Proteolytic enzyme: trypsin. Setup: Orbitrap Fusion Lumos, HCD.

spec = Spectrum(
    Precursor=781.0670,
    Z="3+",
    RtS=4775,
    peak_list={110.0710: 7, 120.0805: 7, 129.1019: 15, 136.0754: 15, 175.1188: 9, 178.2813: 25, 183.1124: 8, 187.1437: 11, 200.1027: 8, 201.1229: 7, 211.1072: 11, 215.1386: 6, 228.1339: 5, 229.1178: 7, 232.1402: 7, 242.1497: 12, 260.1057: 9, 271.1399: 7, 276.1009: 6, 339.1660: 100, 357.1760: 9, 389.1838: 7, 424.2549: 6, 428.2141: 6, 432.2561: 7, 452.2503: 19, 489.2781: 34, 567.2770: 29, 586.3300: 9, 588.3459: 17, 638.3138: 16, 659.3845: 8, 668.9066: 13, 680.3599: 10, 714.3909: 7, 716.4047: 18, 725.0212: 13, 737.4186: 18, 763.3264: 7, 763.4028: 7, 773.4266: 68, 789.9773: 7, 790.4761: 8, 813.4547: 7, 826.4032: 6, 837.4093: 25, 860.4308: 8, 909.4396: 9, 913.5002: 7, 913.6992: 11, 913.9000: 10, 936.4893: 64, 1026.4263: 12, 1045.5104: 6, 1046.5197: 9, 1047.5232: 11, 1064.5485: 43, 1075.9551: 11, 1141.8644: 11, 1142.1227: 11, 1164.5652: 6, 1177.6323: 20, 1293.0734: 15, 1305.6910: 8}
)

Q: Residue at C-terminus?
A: R, arginine.

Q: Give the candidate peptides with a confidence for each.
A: (-17.03)-QVQLDAQAAQQLQYGGAVGTVGR (almost certain, 99%)

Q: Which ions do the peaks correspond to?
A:
- 175.1188: y1
- 232.1402: y2
- 432.2561: y4
- 489.2781: y5
- 588.3459: y6
- 659.3845: y7
- 716.4047: y8
- 773.4266: y9
- 936.4893: y10
- 1064.5485: y11
- 1177.6323: y12
- 1305.6910: y13
- 211.1072: b2
- 339.1660: b3
- 452.2503: b4
- 567.2770: b5
- 638.3138: b6
- 837.4093: b8
- 1164.5652: b11
- 1047.5232: y11-NH3
- 183.1124: a2
- 424.2549: a4
- 200.1027: int. AQ
- 201.1229: int. TV
- 228.1339: int. VQ
- 229.1178: int. LD
- 242.1497: int. QL
- 271.1399: int. AQA
- 357.1760: int. QLD
- 428.2141: int. QLDA
- 136.0754: immonium Y

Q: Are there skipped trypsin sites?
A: Zero.

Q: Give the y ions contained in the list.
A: y1, y2, y4, y5, y6, y7, y8, y9, y10, y11, y12 and y13.

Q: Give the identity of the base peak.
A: m/z 339.1660 is identified as b3, representing the first 3 residues (QVQ), charge 1+.